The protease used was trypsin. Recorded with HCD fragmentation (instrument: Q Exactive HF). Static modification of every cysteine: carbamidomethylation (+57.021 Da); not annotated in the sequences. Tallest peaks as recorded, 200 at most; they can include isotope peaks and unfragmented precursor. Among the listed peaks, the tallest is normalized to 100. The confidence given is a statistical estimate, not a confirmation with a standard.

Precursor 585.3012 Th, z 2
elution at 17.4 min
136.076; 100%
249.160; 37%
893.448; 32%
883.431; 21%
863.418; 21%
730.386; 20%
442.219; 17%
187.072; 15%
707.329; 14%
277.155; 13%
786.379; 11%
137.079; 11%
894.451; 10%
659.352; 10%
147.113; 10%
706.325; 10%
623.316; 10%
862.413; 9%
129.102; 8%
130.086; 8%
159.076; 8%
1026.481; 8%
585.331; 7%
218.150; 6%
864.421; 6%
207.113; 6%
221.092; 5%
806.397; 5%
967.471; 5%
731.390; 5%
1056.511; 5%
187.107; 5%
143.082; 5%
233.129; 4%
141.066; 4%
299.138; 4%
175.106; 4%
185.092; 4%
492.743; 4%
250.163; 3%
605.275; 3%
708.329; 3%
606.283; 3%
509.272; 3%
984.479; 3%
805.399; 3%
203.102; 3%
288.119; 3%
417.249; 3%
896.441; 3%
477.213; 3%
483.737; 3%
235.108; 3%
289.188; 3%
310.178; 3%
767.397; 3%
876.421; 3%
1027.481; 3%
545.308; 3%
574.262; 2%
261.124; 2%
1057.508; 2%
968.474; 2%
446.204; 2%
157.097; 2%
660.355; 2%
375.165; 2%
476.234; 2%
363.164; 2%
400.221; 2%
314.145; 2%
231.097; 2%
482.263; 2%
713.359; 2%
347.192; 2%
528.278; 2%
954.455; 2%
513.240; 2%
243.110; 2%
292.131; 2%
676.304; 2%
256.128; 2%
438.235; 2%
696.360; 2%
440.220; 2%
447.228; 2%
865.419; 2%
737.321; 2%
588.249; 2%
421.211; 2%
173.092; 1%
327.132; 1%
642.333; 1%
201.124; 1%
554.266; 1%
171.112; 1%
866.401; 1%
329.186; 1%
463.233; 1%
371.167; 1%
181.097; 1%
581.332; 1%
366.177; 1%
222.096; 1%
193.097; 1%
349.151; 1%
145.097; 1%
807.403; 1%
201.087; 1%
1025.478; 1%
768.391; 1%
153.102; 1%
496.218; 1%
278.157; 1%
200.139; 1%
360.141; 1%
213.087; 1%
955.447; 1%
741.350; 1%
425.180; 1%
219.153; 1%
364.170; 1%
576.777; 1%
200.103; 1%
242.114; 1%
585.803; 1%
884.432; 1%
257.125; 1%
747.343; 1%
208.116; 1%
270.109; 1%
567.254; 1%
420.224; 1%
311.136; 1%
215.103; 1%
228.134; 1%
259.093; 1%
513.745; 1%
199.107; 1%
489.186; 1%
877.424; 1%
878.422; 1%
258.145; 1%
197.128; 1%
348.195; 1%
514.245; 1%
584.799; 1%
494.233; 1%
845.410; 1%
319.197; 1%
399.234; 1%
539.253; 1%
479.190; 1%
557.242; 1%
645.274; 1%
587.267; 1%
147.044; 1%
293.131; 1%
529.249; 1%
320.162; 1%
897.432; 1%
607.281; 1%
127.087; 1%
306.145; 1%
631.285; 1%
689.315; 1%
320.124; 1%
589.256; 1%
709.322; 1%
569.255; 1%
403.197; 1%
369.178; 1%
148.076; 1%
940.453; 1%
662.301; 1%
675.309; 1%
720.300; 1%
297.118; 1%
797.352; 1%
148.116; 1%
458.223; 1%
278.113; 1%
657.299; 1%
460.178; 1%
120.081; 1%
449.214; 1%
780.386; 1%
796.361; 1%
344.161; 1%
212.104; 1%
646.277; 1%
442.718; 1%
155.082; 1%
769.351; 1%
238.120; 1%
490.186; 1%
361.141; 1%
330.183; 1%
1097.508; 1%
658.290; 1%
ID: LYYANQQAAK - 0.99
Monoisotopic mass: 1168.5877 Da | Explained intensity: 47% | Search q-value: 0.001 | Precursor neutral mass: 1168.588 Da | Order taken from the database: none
Peaks accounted for: 129.10 -> y1-H2O, 130.09 -> y1-NH3, 136.08 -> immonium Y, 137.08 -> immonium Y iso1, 143.08 -> internal AA, 147.11 -> y1, 148.12 -> y1 iso1, 200.10 -> internal QA, 200.14 -> y2-H2O, 201.12 -> y2-NH3, 207.11 -> internal YA-CO, 208.12 -> internal YA-CO iso1, 218.15 -> y2, 219.15 -> y2 iso1, 235.11 -> internal YA, 243.11 -> internal NQ, 249.16 -> a2, 250.16 -> a2 iso1, 257.13 -> internal QQ, 277.16 -> b2, 278.16 -> b2 iso1, 289.19 -> y3, 314.15 -> internal ANQ, 349.15 -> internal YAN, 371.17 -> internal NQQ, 399.23 -> y4-H2O, 400.22 -> y4-NH3, 417.25 -> y4, 440.22 -> b3, 447.23 -> y8++, 477.21 -> internal YANQ, 528.28 -> y5-NH3, 545.31 -> y5, 659.35 -> y6, 660.36 -> y6 iso1, 713.36 -> y7-NH3, 730.39 -> y7, 731.39 -> y7 iso1, 876.42 -> y8-NH3, 877.42 -> y8-NH3 iso1, 878.42 -> y8-NH3 iso2, 893.45 -> y8, 894.45 -> y8 iso1, 1056.51 -> y9, 1057.51 -> y9 iso1